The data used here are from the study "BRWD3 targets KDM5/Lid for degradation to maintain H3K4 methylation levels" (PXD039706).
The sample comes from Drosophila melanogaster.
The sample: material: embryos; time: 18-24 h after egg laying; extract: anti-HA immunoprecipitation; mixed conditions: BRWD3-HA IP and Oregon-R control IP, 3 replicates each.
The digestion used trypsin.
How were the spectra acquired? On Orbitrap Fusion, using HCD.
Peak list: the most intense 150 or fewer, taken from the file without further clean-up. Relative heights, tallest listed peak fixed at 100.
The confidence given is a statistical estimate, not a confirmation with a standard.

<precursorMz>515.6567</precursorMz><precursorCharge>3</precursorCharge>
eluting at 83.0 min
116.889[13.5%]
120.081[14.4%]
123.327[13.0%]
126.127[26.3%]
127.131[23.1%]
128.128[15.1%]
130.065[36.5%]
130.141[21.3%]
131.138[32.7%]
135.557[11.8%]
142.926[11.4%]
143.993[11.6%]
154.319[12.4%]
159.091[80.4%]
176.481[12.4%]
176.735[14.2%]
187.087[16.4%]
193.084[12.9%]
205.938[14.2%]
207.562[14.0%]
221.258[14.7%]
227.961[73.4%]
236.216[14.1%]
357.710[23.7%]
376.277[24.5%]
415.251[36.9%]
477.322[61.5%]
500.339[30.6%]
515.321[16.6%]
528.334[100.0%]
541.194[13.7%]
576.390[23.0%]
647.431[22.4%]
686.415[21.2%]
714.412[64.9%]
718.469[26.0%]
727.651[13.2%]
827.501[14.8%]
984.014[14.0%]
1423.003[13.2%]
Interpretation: [TMT6plex]-ANIWLAAVTK[TMT6plex]
Match confidence: 99%
Modifications: a TMT 6/10/11-plex tag on the N-terminus and a TMT 6/10/11-plex tag on K10
Chemical formula: C67[13C]8H123N15[15N]2O17
Calculated mass: 1543.9492 Da
Mass error: -0.6 ppm
Matched intensity: 61%
Backbone bonds with an ion: 8 of 9
Protein's organism: Drosophila melanogaster
Neutral mass: 1543.948 Da
Stretches of unproven order: A1-N2
Peak identities: 528.334 b3, 159.091 W immonium, 714.412 b4, 477.322 y2, 415.251 b2, 131.138 reporter, 500.339 a3, 126.127 reporter, 718.469 y5, 376.277 y1, 127.131 reporter, 576.390 y3, 647.431 y4, 130.141 reporter, 686.415 a4, 128.128 reporter, 827.501 b5